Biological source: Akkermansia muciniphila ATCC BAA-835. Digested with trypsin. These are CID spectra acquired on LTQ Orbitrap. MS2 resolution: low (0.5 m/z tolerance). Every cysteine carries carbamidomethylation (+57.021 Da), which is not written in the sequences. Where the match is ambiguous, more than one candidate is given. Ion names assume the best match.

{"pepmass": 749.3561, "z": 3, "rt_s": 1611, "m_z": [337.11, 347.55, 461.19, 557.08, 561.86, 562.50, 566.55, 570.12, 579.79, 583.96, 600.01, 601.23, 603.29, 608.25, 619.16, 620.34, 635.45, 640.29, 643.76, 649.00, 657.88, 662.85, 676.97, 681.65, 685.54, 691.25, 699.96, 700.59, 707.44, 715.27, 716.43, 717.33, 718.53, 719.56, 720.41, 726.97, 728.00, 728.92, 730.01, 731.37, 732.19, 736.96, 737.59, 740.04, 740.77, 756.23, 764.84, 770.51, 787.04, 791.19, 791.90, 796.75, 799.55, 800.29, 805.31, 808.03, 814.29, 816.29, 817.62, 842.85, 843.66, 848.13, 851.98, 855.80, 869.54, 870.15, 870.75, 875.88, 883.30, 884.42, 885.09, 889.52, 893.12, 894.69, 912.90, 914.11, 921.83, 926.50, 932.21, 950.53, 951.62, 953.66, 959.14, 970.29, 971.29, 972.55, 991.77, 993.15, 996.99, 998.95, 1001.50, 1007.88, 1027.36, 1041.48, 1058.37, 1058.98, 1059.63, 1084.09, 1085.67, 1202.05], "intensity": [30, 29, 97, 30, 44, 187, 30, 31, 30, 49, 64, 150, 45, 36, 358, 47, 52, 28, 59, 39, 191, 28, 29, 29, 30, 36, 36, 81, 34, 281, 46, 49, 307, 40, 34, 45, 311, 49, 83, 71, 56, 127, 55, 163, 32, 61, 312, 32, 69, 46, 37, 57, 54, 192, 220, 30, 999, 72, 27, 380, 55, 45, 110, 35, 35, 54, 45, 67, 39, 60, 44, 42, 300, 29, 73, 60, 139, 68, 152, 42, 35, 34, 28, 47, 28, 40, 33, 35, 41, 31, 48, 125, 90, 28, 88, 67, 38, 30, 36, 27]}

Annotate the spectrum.
461.19: y5, 619.16: y7 +GT, 718.53: y8 +V, 932.21: y10 +DV, 926.50: b9, 1041.48: b10 +D, 657.88: b12(2+) +CI, 715.27: b13(2+) +D, 764.84: b14(2+) +V, 814.29: b15(2+) +V, 842.85: b16(2+) +G, 893.12: b17(2+) +T, 921.83: b18(2+) +G, 1007.88: b20(2+) +GD, 800.29: y9-17, 805.31: b15-18(2+), 601.23: b11(2+) or y7-18, 1027.36: b21-18(2+) or y11-18, 620.34: y7 iso1, 719.56: y8 iso1

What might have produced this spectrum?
{"ANRVEGLEGDCIDVVGTGGDGR": "very high"}

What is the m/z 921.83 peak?
Ion b18(2+) is the peak at m/z 921.83: the first 18 residues (ANRVEGLEGDCIDVVGTG), charge 2+.